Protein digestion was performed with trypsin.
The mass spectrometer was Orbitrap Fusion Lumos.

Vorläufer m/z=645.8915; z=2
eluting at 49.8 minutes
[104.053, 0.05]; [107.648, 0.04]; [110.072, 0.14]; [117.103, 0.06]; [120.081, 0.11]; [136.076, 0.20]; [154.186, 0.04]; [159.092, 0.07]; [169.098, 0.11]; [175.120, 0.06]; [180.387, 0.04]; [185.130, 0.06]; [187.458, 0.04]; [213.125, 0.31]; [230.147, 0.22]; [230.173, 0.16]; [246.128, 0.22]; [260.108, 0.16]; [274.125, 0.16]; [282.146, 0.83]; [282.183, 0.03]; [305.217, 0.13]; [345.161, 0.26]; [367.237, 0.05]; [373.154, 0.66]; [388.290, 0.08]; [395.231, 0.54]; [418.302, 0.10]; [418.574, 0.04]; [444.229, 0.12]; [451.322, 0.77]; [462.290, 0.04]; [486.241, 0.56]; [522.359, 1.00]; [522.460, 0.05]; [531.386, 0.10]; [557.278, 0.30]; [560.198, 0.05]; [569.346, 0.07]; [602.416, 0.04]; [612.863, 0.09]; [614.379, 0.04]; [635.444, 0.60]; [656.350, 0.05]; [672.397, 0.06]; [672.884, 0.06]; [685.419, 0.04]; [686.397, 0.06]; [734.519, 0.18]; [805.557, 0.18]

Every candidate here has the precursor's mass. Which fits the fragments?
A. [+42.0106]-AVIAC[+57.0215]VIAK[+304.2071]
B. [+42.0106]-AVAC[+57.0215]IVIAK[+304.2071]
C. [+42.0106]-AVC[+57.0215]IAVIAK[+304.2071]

[+42.0106]-AVC[+57.0215]IAVIAK[+304.2071] (C). Count of matched b and y ions: 7 for A, 7 for B and 10 for C.

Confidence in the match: probable, 90%
Peak annotations:
ion	m/z
y2	522.359
y1	451.322
b3	373.154
y3	635.444
b4	486.241
b2	213.125
b5	557.278
a3	345.161
internal C[+57.0215]I-CO	246.128
y5	805.557
y4	734.519
internal C[+57.0215]I	274.125
internal VC[+57.0215]	260.108
intact tag	305.217
internal VC[+57.0215]IA	444.229
a2	185.130
b6	656.350